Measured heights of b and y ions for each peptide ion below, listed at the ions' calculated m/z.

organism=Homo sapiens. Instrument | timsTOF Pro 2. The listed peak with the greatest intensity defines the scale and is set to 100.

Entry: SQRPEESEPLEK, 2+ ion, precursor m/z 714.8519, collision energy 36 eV
276.155;44 y2
372.199;55 b3
389.239;35 y3
469.252;15 b4
486.292;91 y4
598.294;31 b5
615.335;22 y5
702.367;10 y6
727.337;11 b6
814.369;23 b7
831.409;5 y7
943.412;100 b8
960.452;10 y8
1040.464;18 b9
1057.505;16 y9
1153.548;49 b10
1282.591;21 b11

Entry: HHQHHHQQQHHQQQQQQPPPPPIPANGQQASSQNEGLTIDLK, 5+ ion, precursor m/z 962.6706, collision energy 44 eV
488.308;65 y4
688.357;41 y13^2+
759.461;73 y7
864.889;41 b13^2+
1056.977;47 b16^2+
1121.006;62 b17^2+
1217.637;7 y11
1218.059;100 b19^2+
1304.669;30 y12
1600.713;85 b12

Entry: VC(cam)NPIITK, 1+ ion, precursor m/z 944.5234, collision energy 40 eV
260.106;63 b2
374.149;73 b3
471.202;45 b4
571.381;88 y5
584.286;100 b5
685.424;60 y6
697.370;69 b6
798.418;60 b7

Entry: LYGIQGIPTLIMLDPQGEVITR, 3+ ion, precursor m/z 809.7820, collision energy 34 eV
277.155;48 b2
389.251;40 y3
450.251;100 y8^2+
507.764;35 y9^2+
564.306;11 y10^2+
575.319;38 b5
632.340;39 b6
686.369;32 y12^2+
745.424;40 b7
793.435;52 y14^2+
841.961;29 y15^2+
842.477;23 b8
898.503;23 y16^2+
899.495;33 y8
943.525;28 b9
1014.521;24 y9
1056.609;17 b10
1076.096;40 y20^2+
1169.693;27 b11
1371.730;24 y12
1528.844;7 b14

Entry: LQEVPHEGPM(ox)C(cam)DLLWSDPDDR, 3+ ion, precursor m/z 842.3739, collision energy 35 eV
290.146;52 y2
371.193;94 b3
445.686;68 y7^2+
470.261;72 b4
502.226;47 y4
502.228;83 y8^2+
617.253;63 y5
704.285;46 y6
705.295;46 b12^2+
818.379;100 b14^2+
890.364;67 y7
890.437;23 b8
911.375;40 y15^2+
1003.448;63 y8
1142.486;55 y19^2+
1522.667;62 b13

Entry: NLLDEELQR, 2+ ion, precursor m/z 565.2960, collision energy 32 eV
228.134;6 b2
303.178;11 y2
341.218;10 b3
416.262;14 y3
456.245;5 b4
545.304;21 y4
674.347;56 y5
714.330;6 b6
789.374;100 y6
902.458;95 y7
955.473;5 b8
1015.542;13 y8

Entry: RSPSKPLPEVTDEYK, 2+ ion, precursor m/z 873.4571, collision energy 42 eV
244.140;100 b2
310.176;78 y2
439.219;74 y3
556.320;24 b5
655.293;54 y5
754.362;45 y6
766.457;91 b7
1091.621;44 b10
1093.541;33 y9
1436.738;49 b13

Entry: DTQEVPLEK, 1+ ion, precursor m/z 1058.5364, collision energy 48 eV
474.183;96 b4
486.292;100 y4
573.251;60 b5
585.361;84 y5
670.304;49 b6

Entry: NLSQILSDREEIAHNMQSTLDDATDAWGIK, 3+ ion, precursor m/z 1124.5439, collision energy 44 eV
228.134;75 b2
317.218;96 y3
556.309;40 b5
574.335;100 y5
669.393;27 b6
689.362;25 y6
735.383;41 b13^2+
803.913;42 b14^2+
860.934;76 b15^2+
861.446;5 y8
926.455;38 b16^2+
951.936;49 y17^2+
976.473;39 y9
987.455;43 y18^2+
990.484;65 b17^2+
1027.553;12 b9
1084.524;40 b19^2+
1091.500;36 y10
1156.596;34 b10
1204.584;29 y11
1392.664;15 y13
1399.649;66 b25^2+
1606.818;56 b14

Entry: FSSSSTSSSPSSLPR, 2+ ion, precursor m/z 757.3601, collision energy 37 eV
385.256;36 y3
409.172;25 b4
559.320;36 y5
656.373;35 y6
743.405;100 y7
771.316;18 b8
830.437;37 y8
917.469;64 y9
1018.516;50 y10
1105.548;46 y11
1192.580;40 y12
1242.548;36 b13
1279.612;40 y13

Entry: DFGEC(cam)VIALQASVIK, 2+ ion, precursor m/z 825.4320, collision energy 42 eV
320.124;27 b3
449.167;45 b4
609.197;43 b5
645.393;40 y6
708.266;64 b6
758.477;83 y7
829.514;22 y8
892.387;24 b8
942.598;100 y9
1005.471;66 b9
1041.667;6 y10
1201.697;43 y11
1330.740;34 y12

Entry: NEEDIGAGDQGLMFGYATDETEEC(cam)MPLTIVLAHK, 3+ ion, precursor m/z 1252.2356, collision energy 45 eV
355.209;70 y3
373.135;40 b3
468.293;30 y4
488.162;39 b4
567.361;90 y5
601.246;96 b5
658.268;45 b6
729.305;54 b7
781.493;64 y7
786.326;38 b8
821.421;50 y14^2+
885.942;60 y15^2+
901.353;30 b9
943.455;49 y16^2+
991.630;100 y9
1029.412;36 b10
1029.498;40 y18^2+
1139.540;79 y20^2+
1199.517;32 b12
1213.074;85 y21^2+
1278.595;24 y22^2+
1282.701;37 y11
1330.558;52 b13
1411.744;42 y12
1485.190;49 y26^2+
1534.648;24 b15
1577.730;38 y29^2+